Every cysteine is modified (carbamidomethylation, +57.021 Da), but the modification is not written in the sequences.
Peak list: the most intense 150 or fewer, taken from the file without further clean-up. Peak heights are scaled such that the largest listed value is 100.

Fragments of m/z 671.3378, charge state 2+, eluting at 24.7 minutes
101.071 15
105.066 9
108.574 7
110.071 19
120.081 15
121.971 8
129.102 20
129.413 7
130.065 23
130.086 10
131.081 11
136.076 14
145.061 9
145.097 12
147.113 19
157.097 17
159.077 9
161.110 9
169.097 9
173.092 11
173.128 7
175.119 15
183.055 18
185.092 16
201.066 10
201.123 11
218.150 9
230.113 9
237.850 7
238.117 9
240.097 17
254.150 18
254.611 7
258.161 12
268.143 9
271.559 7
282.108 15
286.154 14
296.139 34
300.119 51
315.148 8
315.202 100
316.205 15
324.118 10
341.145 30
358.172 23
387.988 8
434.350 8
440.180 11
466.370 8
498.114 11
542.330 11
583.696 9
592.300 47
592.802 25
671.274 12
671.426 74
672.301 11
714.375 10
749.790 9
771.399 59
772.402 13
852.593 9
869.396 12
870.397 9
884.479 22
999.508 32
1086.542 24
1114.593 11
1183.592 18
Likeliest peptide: GTPSDLGGDNIPAK, firm
Modifications: none | Chemical formula: C56H92N16O22 | Calculated mass: 1340.6572 Da | Matched intensity: 46% | Backbone bonds with an ion: 10 of 13 | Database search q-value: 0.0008 | Source protein: Diacylglycerol acyltransferase/mycolyltransferase Ag85C (fbpC, P9WQN9) | Specificity: one end was not made by the enzyme
Fragment ions:
129.102	y1-H2O
130.086	y1-NH3
131.081	a2
147.113	y1
159.077	b2
201.123	y2-NH3
218.150	y2
238.117	b3-H2O
282.108	int PSD-H2O
300.119	int PSD
315.202	y3
316.205	y3 isotope
440.180	b5-H2O
542.330	y5
592.300	y12++
592.802	y12++ isotope
714.375	y7
771.399	y8
772.402	y8 isotope
884.479	y9
999.508	y10
1086.542	y11
1183.592	y12

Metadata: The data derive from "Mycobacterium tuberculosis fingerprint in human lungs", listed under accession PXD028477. Organisms in this study: Homo sapiens and Mycobacterium tuberculosis H37Rv. Proteolytic enzyme: trypsin. MS/MS acquired on Q Exactive HF-X.